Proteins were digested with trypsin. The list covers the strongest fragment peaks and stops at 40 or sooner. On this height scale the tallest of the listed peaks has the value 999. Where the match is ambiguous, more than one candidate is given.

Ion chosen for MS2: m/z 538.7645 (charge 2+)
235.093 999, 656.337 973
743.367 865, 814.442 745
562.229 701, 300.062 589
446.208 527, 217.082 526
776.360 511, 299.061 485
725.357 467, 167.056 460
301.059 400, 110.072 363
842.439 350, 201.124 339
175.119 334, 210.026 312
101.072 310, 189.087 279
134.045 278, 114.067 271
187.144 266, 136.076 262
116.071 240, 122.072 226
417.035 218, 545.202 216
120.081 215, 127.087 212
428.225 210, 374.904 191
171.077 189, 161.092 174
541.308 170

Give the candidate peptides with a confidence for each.
#1 RDGVLDSVTD | 0.99

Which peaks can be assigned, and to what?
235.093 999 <y2>, 656.337 973 <b6>
743.367 865 <b7>, 814.442 745 <a8>
562.229 701 <unknown>, 300.062 589 <unknown>
446.208 527 <unknown>, 217.082 526 <y2-H2O>
776.360 511 <unknown>, 299.061 485 <unknown>
725.357 467 <b7-H2O>, 167.056 460 <unknown>
301.059 400 <unknown>, 110.072 363 <unknown>
842.439 350 <b8>, 201.124 339 <unknown>
175.119 334 <unknown>, 210.026 312 <unknown>
101.072 310 <unknown>, 189.087 279 <unknown>
134.045 278 <y1>, 114.067 271 <unknown>
187.144 266 <unknown>, 136.076 262 <unknown>
116.071 240 <unknown>, 122.072 226 <unknown>
417.035 218 <unknown>, 545.202 216 <unknown>
120.081 215 <unknown>, 127.087 212 <unknown>
428.225 210 <b4>, 374.904 191 <unknown>
171.077 189 <unknown>, 161.092 174 <unknown>
541.308 170 <b5>

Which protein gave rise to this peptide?
Ig kappa chain C region, A allele (P01836), residues 48 to 57 (not unique: other genes encoding it, 5).

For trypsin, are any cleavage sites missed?
1 left uncut: after R1.